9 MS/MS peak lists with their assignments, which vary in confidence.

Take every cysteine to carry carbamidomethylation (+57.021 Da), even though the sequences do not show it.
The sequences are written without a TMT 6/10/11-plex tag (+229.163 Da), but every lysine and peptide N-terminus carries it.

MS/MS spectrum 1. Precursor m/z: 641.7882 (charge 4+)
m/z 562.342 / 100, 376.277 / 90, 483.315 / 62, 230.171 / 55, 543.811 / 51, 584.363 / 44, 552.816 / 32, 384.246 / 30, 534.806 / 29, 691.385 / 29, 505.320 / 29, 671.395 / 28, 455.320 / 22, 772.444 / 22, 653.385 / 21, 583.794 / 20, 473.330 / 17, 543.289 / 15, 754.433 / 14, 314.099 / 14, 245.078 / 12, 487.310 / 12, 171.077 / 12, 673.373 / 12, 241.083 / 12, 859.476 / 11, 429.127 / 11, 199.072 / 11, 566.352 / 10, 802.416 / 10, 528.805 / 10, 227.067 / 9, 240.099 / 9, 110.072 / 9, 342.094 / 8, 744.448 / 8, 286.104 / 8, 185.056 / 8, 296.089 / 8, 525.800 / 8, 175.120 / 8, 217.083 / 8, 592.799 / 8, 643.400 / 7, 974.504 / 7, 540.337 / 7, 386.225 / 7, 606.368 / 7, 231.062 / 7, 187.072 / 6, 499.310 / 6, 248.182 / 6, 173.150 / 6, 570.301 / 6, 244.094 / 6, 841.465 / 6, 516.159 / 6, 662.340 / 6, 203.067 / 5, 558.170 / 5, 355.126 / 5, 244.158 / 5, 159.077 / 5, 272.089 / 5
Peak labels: no assignments
Suggested sequence: no reliable match

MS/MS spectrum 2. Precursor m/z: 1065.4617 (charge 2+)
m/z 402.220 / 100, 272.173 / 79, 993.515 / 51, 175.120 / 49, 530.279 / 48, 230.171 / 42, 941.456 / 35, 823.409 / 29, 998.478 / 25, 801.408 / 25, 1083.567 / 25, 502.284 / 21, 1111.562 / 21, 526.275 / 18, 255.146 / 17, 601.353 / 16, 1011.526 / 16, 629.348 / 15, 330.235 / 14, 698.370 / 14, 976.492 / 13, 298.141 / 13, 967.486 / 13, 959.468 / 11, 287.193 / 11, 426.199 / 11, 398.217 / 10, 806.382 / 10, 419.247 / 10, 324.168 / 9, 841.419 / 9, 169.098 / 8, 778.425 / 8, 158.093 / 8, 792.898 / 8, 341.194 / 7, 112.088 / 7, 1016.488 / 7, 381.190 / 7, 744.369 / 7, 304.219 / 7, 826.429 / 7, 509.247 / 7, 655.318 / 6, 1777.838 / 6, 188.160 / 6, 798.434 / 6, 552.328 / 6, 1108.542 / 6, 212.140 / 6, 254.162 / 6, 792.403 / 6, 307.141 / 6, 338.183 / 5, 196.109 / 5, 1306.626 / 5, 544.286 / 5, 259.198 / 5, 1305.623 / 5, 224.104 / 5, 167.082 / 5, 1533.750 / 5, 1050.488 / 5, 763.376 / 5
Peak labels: {"y1": 175.120, "y2": 272.173, "b1": 287.193, "b2": 402.220, "b3": 530.279, "b4": 629.348, "y1-NH3": 158.093, "y2-H2O": 254.162, "y2-NH3": 255.146, "y3-H3PO4": 341.194, "y4-H3PO4": 398.217, "y5-H3PO4": 526.275, "y6-H3PO4": 655.318, "y8-H3PO4": 823.409, "y10-H3PO4": 993.515, "y11-H3PO4": 1108.542, "b5-H3PO4": 698.370, "b6-H3PO4": 826.429, "b7-H3PO4": 941.456, "b8-H3PO4": 998.478, "b9-H3PO4": 1111.562, "a1": 259.198, "a3": 502.284, "a4": 601.353, "int(PA)": 169.098, "int(PAE)": 298.141, "int(PAEQ)": 426.199, "immonium R-NH3": 112.088, "intact tag": 230.171}
Suggested sequence: GDQVS[Phospho]QN[Deamidated]GLPAEQGS[Phospho]PR, 90%

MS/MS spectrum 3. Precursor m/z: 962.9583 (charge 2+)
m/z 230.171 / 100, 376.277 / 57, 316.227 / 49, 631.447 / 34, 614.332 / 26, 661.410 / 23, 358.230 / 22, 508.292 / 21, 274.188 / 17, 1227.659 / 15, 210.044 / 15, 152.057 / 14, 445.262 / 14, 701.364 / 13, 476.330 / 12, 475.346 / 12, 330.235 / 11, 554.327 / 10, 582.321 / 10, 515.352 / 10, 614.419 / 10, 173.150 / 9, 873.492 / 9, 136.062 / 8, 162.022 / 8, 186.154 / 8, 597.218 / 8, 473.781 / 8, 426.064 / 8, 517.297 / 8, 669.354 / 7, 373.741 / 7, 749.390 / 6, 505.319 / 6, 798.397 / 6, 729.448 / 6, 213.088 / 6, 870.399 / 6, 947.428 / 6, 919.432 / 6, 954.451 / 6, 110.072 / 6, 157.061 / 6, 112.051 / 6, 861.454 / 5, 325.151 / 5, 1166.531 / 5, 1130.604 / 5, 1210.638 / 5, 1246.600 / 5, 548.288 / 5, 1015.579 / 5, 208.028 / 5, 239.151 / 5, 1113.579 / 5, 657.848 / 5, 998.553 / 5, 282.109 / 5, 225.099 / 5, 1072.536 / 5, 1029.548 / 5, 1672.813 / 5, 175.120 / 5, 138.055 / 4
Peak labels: {"y1": 376.277, "y2": 475.346, "y4": 661.410, "y6": 873.492, "b1": 358.230, "b2": 445.262, "b3": 582.321, "b4": 669.354, "b5": 798.397, "y8-H3PO4": 1029.548, "b9-H3PO4": 1166.531, "a1": 330.235, "a3": 554.327, "parent-NH3(2+)": 954.451, "immonium H": 110.072, "intact tag": 230.171}
Suggested sequence: QSHSESS[Phospho]PDGEVK, 70%; or QSHSES[Phospho]SPDGEVK, 30%
Localization is not certain.

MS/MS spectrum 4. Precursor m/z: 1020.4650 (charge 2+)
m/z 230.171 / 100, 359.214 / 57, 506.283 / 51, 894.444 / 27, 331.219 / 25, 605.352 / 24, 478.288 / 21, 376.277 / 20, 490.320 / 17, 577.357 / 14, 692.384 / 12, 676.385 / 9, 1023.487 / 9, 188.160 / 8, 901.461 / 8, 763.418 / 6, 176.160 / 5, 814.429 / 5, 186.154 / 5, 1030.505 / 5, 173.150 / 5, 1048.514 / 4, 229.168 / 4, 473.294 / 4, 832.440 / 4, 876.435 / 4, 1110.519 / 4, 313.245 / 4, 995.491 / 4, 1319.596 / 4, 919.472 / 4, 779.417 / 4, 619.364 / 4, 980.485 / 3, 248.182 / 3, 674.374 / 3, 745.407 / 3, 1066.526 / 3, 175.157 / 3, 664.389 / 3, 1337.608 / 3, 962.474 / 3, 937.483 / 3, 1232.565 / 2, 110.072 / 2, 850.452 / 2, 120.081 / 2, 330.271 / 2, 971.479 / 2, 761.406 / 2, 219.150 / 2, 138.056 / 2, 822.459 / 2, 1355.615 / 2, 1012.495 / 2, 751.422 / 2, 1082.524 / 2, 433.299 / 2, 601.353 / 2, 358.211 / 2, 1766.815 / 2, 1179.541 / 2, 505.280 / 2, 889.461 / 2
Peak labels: {"y1": 376.277, "y2": 490.320, "y3": 619.364, "y4": 676.385, "y5": 763.418, "b1": 359.214, "b2": 506.283, "b3": 605.352, "b4": 692.384, "b5": 779.417, "b6": 894.444, "b7": 1023.487, "b8": 1110.519, "y2-NH3": 473.294, "y3-H2O": 601.353, "y5-H2O": 745.407, "y6-H3PO4": 832.440, "y7-H3PO4": 919.472, "y8-H3PO4": 1048.514, "y11-H3PO4": 1337.608, "b4-H2O": 674.374, "b5-H2O": 761.406, "b6-H2O": 876.435, "b9-H3PO4": 1179.541, "a1": 331.219, "a2": 478.288, "a3": 577.357, "a4": 664.389, "a5": 751.422, "a7": 995.491, "a8": 1082.524, "parent-H3PO4(2+)": 971.479, "immonium F": 120.081, "intact tag": 230.171}
Suggested sequence: EFVSSDESS[Phospho]SGENK, 60%; or EFVSSDES[Phospho]SSGENK, 35%
Localization is not certain.

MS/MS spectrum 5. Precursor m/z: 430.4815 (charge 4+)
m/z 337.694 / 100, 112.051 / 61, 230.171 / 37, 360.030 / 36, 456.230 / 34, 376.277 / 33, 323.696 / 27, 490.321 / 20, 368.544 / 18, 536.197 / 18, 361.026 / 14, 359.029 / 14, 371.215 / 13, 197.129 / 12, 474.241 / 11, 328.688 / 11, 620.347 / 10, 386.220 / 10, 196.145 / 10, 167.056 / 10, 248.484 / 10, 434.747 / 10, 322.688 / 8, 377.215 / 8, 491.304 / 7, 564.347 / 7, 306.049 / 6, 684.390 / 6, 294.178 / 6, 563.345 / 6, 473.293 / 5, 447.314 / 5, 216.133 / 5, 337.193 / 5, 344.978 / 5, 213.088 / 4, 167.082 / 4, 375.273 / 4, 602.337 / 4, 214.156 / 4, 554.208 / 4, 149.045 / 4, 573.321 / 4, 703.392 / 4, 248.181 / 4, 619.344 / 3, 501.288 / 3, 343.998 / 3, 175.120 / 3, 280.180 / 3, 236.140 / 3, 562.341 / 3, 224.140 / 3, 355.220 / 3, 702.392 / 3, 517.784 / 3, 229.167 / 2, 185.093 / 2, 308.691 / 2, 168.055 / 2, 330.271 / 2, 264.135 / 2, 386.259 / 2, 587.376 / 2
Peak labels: {"y1": 376.277, "y2": 490.321, "y3": 587.376, "y4(2+)": 337.694, "y5(2+)": 386.220, "y6(2+)": 434.747, "b1": 386.259, "b3(2+)": 294.178, "y2-NH3": 473.293, "b4-H3PO4(2+)": 328.688, "b5-H3PO4(2+)": 377.215, "b8-H3PO4(2+)": 517.784, "intact tag": 230.171}
Suggested sequence: RNSS[Phospho]PPPSPNK, 45%; or RNSSPPPS[Phospho]PNK, 40%; or RNS[Phospho]SPPPSPNK, 10%
Localization is not certain.

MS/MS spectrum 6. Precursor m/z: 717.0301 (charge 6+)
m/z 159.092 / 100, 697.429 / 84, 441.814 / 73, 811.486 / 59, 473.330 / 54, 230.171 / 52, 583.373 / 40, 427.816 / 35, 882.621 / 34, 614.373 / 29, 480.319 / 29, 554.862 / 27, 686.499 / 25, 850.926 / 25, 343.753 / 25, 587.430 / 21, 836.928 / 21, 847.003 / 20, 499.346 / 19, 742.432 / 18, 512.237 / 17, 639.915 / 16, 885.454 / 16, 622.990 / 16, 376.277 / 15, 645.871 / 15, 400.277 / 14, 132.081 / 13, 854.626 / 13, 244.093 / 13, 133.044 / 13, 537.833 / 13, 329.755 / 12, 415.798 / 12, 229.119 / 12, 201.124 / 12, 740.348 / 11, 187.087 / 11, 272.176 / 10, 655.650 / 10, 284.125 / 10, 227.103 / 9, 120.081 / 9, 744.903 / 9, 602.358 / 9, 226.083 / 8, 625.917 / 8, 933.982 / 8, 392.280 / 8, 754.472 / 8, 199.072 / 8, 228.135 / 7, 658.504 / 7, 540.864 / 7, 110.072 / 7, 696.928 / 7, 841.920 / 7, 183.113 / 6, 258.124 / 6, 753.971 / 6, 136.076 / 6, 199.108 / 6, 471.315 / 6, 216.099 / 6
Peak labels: {"y1": 376.277, "y2": 473.330, "y3(2+)": 415.798, "y4(2+)": 480.319, "y5(2+)": 537.833, "y6(2+)": 602.358, "y7(2+)": 645.871, "b1": 587.430, "b2": 686.499, "b2(2+)": 343.753, "b3(2+)": 392.280, "b4": 882.621, "b4(2+)": 441.814, "b6(2+)": 554.862, "b7(2+)": 583.373, "b8(2+)": 639.915, "b9(2+)": 697.429, "b10(2+)": 753.971, "b11(2+)": 811.486, "b12(2+)": 847.003, "y4-H2O(2+)": 471.315, "y9-H3PO4(2+)": 744.903, "a2": 658.504, "a4": 854.626, "int(PE-CO)": 199.108, "int(LD-CO)": 201.124, "int(NE-CO)": 216.099, "int(NE-H2O)": 226.083, "int(PE)": 227.103, "int(IN)": 228.135, "int(LD)": 229.119, "int(NE)": 244.093, "int(AW)": 258.124, "int(PEG)": 284.125, "int(PEGLD)": 512.237, "immonium W": 159.092, "intact tag": 230.171, "b10(2+) M+1": 754.472}
Suggested sequence: KVPVPEGLDLDAWINEPPS[Phospho]DS[Phospho]ESEDEKPK, 70%; or KVPVPEGLDLDAWINEPPS[Phospho]DSES[Phospho]EDEKPK, 25%; or KVPVPEGLDLDAWINEPPSDS[Phospho]ES[Phospho]EDEKPK, 5%
Localization is not certain.

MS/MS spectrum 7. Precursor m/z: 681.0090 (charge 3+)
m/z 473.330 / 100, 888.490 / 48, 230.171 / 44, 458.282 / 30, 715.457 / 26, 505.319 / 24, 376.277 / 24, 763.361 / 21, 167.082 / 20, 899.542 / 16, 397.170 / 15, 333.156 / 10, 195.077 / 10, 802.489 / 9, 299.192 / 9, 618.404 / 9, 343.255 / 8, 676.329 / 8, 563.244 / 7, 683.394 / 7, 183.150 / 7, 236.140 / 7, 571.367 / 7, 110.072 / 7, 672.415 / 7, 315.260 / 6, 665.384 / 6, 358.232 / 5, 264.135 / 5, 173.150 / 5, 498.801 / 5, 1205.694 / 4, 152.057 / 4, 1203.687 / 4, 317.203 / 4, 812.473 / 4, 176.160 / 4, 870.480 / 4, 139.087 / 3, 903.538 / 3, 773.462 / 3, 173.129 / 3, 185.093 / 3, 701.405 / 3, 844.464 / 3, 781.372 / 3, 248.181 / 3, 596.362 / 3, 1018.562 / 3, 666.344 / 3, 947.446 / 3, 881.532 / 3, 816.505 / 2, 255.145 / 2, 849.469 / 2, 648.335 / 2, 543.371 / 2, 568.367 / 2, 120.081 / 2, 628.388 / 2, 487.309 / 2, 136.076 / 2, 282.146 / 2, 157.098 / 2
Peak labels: {"y1": 376.277, "y2": 505.319, "y3": 618.404, "y4": 715.457, "y4(2+)": 358.232, "y5": 802.489, "y6": 899.542, "y7(2+)": 498.801, "b1": 397.170, "b5": 781.372, "y2-H2O": 487.309, "y6-H2O": 881.532, "b3-H2O": 563.244, "b4-H3PO4": 596.362, "b4-H2O": 676.329, "b5-H3PO4": 683.394, "b5-H2O": 763.361, "b7-H3PO4": 947.446, "int(PPS-H2O)": 264.135, "int(PPS)": 282.146, "intact tag": 230.171}
Suggested sequence: S[Phospho]PSLSPS[Phospho]PPSPIEK, 85%; or S[Phospho]PSLS[Phospho]PSPPSPIEK, 5%
Localization is not certain.

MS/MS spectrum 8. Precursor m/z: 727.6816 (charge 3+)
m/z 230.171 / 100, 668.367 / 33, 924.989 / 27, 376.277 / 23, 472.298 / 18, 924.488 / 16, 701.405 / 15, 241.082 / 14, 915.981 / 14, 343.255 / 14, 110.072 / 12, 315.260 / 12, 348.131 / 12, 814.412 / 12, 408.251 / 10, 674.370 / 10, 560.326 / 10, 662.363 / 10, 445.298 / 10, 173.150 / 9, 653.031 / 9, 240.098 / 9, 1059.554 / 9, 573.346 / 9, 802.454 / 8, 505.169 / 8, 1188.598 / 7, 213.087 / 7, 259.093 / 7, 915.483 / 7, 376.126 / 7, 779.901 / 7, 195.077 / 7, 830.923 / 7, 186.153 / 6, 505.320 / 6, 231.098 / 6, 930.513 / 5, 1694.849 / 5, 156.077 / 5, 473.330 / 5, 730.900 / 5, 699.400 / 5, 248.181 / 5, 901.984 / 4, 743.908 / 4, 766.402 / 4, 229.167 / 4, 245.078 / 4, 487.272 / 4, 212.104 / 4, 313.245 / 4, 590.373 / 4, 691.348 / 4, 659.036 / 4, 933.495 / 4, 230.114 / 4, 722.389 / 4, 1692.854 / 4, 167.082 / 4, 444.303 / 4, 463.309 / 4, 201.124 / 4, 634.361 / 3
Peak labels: {"y1": 376.277, "b1": 343.255, "b2": 472.298, "b3": 573.346, "b4": 701.405, "y2-H3PO4": 445.298, "y3-H3PO4": 560.326, "y5-H3PO4(2+)": 408.251, "a1": 315.260, "a2": 444.303, "intact tag": 230.171}
Suggested sequence: IETQT[Phospho]QEEVRDS[Phospho]K, 99%

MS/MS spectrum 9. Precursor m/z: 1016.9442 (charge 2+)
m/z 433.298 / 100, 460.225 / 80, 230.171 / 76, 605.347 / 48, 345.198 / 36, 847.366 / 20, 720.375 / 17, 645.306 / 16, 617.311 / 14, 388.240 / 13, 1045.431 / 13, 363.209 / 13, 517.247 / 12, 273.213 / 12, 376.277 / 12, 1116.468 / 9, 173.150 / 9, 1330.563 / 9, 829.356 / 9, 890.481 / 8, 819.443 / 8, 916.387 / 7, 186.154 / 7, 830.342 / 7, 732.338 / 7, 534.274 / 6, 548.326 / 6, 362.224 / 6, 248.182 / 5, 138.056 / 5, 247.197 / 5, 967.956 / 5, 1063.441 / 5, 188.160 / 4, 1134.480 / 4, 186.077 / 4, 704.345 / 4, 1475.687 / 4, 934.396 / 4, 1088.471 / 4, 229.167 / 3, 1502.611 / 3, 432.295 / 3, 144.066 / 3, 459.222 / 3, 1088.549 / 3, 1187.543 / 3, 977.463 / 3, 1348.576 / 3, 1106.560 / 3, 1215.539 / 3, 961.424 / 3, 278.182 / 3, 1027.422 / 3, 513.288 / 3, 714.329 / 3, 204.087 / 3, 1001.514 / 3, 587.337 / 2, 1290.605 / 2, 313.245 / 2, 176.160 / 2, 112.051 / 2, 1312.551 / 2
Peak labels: {"y1": 376.277, "y2": 433.298, "y3": 548.326, "y4": 605.347, "y5": 720.375, "y6": 819.443, "y7": 890.481, "b1": 345.198, "b2": 460.225, "b3": 517.247, "b4": 645.306, "b5": 732.338, "b6": 847.366, "y4-H2O": 587.337, "y8-H2O": 1001.514, "y9-H3PO4": 1088.549, "y11-H3PO4": 1290.605, "y13-H3PO4": 1475.687, "b5-H2O": 714.329, "b6-H2O": 829.356, "b6-NH3": 830.342, "b7-H3PO4": 916.387, "b8-H3PO4": 1045.431, "b9-H3PO4": 1116.468, "b10-H3PO4": 1215.539, "b11-H3PO4": 1330.563, "b13-H3PO4": 1502.611, "a4": 617.311, "a5": 704.345, "parent-H3PO4(2+)": 967.956, "intact tag": 230.171}
Suggested sequence: DDGQSDS[Phospho]Q[Deamidated]AVDGDGK, 99%

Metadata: The sample originates from Mus musculus.